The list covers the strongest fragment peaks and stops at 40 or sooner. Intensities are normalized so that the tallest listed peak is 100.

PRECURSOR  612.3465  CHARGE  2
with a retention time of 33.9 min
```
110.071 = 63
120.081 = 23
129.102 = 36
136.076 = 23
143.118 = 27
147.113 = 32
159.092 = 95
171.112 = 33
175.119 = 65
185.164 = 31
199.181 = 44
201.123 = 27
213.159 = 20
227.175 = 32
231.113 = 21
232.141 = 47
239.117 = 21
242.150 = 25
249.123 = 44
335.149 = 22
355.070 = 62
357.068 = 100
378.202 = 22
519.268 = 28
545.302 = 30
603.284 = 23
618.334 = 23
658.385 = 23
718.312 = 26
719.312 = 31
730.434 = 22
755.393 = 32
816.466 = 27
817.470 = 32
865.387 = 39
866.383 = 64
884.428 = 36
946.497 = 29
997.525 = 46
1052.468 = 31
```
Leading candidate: IILEHVSAWR (0.99)
PTMs: none
Formula: C57H90N16O14
Calculated mass: 1222.6822 Da
Backbone bonds with an ion: 6 of 9
From protein: COMM domain-containing protein 9 (COMMD9, Q2TBN5)
Organism: Bos taurus
Precursor neutral mass: 1222.678 Da
Order not fixed by the main ion series: S7-W9
Annotated peaks:
```
110.071 = 63 "immonium H"
120.081 = 23 "n/a"
129.102 = 36 "n/a"
136.076 = 23 "n/a"
143.118 = 27 "n/a"
147.113 = 32 "n/a"
159.092 = 95 "immonium W"
171.112 = 33 "n/a"
175.119 = 65 "y1"
185.164 = 31 "n/a"
199.181 = 44 "a2"
201.123 = 27 "n/a"
213.159 = 20 "n/a"
227.175 = 32 "b2"
231.113 = 21 "n/a"
232.141 = 47 "n/a"
239.117 = 21 "n/a"
242.150 = 25 "n/a"
249.123 = 44 "n/a"
335.149 = 22 "n/a"
355.070 = 62 "n/a"
357.068 = 100 "n/a"
378.202 = 22 "y6(2+)"
519.268 = 28 "y4"
545.302 = 30 "n/a"
603.284 = 23 "n/a"
618.334 = 23 "y5"
658.385 = 23 "n/a"
718.312 = 26 "n/a"
719.312 = 31 "n/a"
730.434 = 22 "n/a"
755.393 = 32 "y6"
816.466 = 27 "n/a"
817.470 = 32 "n/a"
865.387 = 39 "n/a"
866.383 = 64 "n/a"
884.428 = 36 "y7"
946.497 = 29 "n/a"
997.525 = 46 "y8"
1052.468 = 31 "n/a"
```

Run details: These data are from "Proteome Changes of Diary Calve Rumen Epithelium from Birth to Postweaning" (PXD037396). Sample organism: Bos taurus. The peptides come from proteins digested with trypsin. The instrument was Q Exactive HF, and the fragmentation method was HCD.